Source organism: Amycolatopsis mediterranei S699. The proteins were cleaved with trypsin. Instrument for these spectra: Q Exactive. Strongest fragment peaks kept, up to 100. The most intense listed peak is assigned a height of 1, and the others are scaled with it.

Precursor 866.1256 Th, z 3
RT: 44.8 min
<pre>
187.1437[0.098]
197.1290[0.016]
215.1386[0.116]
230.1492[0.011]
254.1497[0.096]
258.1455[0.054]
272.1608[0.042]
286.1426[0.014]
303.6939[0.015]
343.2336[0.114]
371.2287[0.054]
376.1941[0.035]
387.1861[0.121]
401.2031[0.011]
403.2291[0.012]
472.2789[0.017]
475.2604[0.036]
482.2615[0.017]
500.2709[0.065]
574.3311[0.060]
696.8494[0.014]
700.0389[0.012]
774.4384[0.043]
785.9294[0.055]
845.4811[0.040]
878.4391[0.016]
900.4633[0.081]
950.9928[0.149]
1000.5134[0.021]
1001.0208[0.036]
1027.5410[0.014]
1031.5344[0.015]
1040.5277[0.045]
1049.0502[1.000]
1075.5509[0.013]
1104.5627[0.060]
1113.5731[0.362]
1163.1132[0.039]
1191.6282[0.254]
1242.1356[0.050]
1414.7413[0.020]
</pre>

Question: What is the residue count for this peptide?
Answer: 26 residues in total.

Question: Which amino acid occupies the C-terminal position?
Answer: R, that is, arginine.

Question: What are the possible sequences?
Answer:
#1 ITGVEPVTGGDRPELTEASIVVSGGR (99%)

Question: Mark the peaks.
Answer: 376.1941 y4; 475.2604 y5; 574.3311 y6; 774.4384 y8; 845.4811 y9; 1414.7413 y14; 785.9294 y15(2+); 900.4633 y18(2+); 950.9928 y19(2+); 1000.5134 y20(2+); 1049.0502 y21(2+); 1113.5731 y22(2+); 1163.1132 y23(2+); 1191.6282 y24(2+); 1242.1356 y25(2+); 215.1386 b2; 272.1608 b3; 371.2287 b4; 500.2709 b5; 1040.5277 y21-NH3(2+); 1104.5627 y22-H2O(2+); 197.1290 b2-H2O; 254.1497 b3-H2O; 482.2615 b5-H2O; 187.1437 a2; 343.2336 a4; 472.2789 a5; 258.1455 TGV internal; 387.1861 TGVE internal; 401.2031 EASI internal; 1001.0208 y20(2+) iso1

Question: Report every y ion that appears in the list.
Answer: y4, y5, y6, y8, y9, y14, y15, y18, y19, y20, y21, y22, y23, y24 and y25.